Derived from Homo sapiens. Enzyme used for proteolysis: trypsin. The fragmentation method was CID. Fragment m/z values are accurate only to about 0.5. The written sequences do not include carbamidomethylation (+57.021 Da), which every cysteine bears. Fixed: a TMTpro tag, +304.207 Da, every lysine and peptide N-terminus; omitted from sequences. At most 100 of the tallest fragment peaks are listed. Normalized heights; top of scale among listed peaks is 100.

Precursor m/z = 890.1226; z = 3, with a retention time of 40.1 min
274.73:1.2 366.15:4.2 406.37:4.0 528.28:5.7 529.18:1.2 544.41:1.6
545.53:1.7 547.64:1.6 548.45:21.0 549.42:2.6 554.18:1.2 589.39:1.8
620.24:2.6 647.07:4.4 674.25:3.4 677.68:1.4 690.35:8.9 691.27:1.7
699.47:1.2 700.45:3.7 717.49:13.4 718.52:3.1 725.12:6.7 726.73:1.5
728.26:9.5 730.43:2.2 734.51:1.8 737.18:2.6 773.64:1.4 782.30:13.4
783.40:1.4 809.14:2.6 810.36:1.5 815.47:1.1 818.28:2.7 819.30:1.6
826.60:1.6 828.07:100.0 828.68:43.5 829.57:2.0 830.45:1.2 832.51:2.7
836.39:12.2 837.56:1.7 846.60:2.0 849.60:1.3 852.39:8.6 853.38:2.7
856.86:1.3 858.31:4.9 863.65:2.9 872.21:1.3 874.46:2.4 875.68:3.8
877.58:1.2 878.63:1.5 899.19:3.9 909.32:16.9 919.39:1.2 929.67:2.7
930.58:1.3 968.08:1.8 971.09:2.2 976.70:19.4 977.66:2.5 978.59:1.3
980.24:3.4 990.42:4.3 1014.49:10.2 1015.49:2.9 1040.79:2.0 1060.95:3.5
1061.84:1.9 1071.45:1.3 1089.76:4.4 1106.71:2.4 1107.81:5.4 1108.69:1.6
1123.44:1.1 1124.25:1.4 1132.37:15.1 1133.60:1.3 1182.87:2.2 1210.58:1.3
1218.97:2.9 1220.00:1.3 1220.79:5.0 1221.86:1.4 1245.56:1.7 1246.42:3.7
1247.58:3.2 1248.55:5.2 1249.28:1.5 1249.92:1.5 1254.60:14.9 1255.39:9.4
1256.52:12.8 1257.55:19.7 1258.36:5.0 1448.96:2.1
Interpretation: TPSSWNENPSKDQGWGGGR (almost certain, 99%)
PTMs: only the fixed ones | Molecular formula: C103[13C]14H176N30[15N]4O37 | Backbone bonds with an ion: 7 of 18 | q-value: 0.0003 | Protein match: Trinucleotide repeat-containing gene 6B protein (TNRC6B, Q9UPQ9) | Residues: 718-736 | Taxon: Homo sapiens | Neutral mass: 2667.346 Da | Order not shown by the fragments: P2-W5, P9-K11, Q13-R19
Assignments:
b1: 406.37
y7: 717.49
y7 iso1: 718.52
y11++: 725.12
y12++: 782.30
y8: 832.51
y13++: 846.60
b5: 863.65
b12++: 976.70
b7: 1106.71
y18++: 1132.37
b8: 1220.79
b8 iso1: 1221.86
y11: 1448.96